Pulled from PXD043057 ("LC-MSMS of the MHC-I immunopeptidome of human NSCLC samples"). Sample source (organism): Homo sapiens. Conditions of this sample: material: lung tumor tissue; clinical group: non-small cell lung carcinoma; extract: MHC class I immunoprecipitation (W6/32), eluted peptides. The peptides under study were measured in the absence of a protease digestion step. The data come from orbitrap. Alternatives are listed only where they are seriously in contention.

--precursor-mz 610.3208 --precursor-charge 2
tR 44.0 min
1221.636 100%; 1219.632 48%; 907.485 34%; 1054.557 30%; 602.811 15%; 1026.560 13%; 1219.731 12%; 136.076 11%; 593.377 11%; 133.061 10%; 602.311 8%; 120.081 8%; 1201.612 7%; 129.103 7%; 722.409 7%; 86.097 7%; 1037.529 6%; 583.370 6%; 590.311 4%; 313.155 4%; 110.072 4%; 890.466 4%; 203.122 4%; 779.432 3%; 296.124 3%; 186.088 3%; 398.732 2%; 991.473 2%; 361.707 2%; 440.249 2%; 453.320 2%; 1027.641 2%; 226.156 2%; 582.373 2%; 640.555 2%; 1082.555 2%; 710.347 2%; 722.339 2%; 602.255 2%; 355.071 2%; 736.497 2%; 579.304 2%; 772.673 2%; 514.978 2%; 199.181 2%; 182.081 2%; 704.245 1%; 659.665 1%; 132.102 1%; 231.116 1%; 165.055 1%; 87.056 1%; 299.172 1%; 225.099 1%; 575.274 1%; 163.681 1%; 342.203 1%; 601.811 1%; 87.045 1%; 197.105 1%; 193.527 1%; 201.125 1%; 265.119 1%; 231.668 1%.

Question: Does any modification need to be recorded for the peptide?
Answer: No, there is none to report.

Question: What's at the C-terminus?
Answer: F = phenylalanine.

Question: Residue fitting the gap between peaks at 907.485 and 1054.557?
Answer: Gap 147.072: phenylalanine (F), residue mass 147.068.

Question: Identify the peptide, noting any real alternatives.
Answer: GRKGVSHGQFF (confidence 0.99)

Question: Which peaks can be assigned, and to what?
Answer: 110.072 = H immonium, 120.081 = F immonium, 197.105 = b2-17, 313.155 = y2, 361.707 = b7(2+), 601.811 = prec-17(2+), 722.409 = b7, 779.432 = b8, 890.466 = b9-17, 907.485 = b9, 1026.560 = a10, 1037.529 = b10-17, 1054.557 = b10, 1219.632 = prec

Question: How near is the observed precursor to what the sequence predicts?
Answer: From the calculated m/z, 610.3202, an error of +1.0 ppm follows.

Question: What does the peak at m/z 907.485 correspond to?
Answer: m/z 907.485 represents b9, namely the first 9 residues (GRKGVSHGQ), charge 1+.

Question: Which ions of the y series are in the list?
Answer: y2.

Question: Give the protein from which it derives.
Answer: Alpha-1,3-mannosyl-glycoprotein 2-beta-N-acetylglucosaminyltransferase (MGAT1, P26572), residues 315 to 325.